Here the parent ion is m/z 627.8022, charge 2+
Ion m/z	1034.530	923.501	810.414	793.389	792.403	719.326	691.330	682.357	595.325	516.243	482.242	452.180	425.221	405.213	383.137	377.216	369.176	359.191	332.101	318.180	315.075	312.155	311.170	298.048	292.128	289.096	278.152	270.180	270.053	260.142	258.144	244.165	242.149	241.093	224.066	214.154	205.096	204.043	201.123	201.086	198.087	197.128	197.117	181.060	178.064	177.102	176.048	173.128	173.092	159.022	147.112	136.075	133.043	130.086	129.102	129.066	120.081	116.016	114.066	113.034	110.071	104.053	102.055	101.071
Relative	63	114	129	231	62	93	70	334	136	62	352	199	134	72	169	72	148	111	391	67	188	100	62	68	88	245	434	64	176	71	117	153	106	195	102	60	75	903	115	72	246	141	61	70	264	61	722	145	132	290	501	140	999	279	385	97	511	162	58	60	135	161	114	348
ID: (+43.01)-C(+57.02)QLQSLGFMK - 0.90
Molecular formula: C53H87N15O16S2 | Theoretical neutral mass: 1253.5897 Da | Error: +0.1 ppm | Share of listed intensity explained: 66% | Bond coverage: 9 of 9 | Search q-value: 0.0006 | Precursor neutral mass: 1253.590 Da
Ions assigned:
* 101.07 = immonium Q
* 104.05 = immonium M
* 120.08 = immonium F
* 129.10 = y1-H2O
* 130.09 = y1-NH3
* 133.04 = immonium C(cam)
* 147.11 = y1
* 173.13 = SL-CO internal
* 176.05 = a1
* 177.10 = GF-CO internal
* 201.12 = SL internal
* 204.04 = b1
* 205.10 = GF internal
* 214.15 = QL-CO internal
* 242.15 = QL internal
* 258.14 = SLG internal
* 260.14 = y2-H2O
* 278.15 = y2
* 315.08 = b2-NH3
* 318.18 = LGF internal
* 332.10 = b2
* 405.21 = SLGF internal
* 425.22 = y3
* 482.24 = y4
* 595.33 = y5
* 682.36 = y6
* 792.40 = y7-H2O
* 793.39 = y7-NH3
* 810.41 = y7
* 923.50 = y8
* 1034.53 = y9-NH3

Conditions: Origin (species): Rattus norvegicus. The sample: method: nanoLC-MS/MS, data-dependent acquisition, label-free. The protein sample was treated with trypsin for digestion.